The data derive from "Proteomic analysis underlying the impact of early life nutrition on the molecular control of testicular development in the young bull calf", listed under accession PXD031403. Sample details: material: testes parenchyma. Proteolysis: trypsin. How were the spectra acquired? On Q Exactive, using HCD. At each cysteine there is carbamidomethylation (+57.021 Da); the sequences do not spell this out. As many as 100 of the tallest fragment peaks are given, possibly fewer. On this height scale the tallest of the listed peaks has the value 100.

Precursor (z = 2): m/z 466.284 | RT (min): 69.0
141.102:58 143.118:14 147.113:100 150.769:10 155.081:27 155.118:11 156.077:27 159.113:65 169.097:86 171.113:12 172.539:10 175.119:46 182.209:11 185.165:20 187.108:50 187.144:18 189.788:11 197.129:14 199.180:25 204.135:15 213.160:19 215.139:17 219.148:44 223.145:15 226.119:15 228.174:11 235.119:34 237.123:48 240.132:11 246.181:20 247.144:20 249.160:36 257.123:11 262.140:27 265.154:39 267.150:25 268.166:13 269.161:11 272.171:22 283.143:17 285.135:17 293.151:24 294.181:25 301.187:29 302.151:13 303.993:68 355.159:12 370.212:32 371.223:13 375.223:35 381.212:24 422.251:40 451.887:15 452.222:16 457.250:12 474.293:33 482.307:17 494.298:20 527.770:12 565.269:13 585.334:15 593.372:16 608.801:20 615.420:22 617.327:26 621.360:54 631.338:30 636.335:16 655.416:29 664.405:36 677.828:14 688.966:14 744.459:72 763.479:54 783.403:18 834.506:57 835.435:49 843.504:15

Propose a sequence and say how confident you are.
{"PAVAVLSFK": 0.99}

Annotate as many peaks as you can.
147.113 is y1; 169.097 is b2; 141.102 is a2; 834.506 is y8; 763.479 is y7; 664.405 is y6; 294.181 is y2; 381.212 is y3; 494.298 is y4; 593.372 is y5; 268.166 is b3

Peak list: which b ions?
b2 and b3.

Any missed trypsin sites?
Zero.

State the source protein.
WD repeat and HMG-box DNA-binding protein 1 (WDHD1, E1B7F5), residues 703 to 711.

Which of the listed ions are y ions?
y1, y2, y3, y4, y5, y6, y7 and y8.